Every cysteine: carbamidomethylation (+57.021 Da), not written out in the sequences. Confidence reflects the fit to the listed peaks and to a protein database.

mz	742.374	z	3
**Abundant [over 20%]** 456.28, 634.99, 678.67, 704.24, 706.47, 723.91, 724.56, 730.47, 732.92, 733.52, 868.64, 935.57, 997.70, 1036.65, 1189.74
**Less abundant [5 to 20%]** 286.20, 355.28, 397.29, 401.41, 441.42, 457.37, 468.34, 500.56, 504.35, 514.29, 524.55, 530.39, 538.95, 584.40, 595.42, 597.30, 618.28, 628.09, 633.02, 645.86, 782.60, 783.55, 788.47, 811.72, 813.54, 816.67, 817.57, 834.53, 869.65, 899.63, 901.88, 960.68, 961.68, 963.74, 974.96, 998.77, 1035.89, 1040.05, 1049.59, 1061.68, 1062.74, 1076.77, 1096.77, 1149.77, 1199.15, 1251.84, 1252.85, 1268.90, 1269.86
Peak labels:
* 706.47 = y_6
* 935.57 = y_8
* 468.34 = y_8(2+)
* 1036.65 = y_9
* 1149.77 = y_10
* 1076.77 = b_9
* 538.95 = b_9(2+)
* 1189.74 = b_10
* 595.42 = b_10(2+)
* 645.86 = b_11(2+)
* 1040.05 = b_18(2+)
* 817.57 = b_7-NH3 or y_7-NH3
* 834.53 = y_7 or b_7
Matches:
  IYSNKNNELITTQPADFEK, probability 0.99
Modified residues: none
Molecular formula: C98H153N25O34
Share of listed intensity explained: 27%
Bond coverage: 5 of 18
Taxon: Staphylococcus aureus

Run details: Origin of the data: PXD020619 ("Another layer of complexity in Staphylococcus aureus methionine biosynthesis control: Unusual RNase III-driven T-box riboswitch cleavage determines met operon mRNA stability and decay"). Species of origin: Staphylococcus aureus subsp. aureus str. Newman. Conditions of this sample: strain: Newman; material: cells; medium: chemically defined medium without methionine; treatment: methionine addition after methionine deprivation; dose: 10 mM methionine. The digesting enzyme was trypsin. The fragment scans are low resolution (about ±0.5 m/z).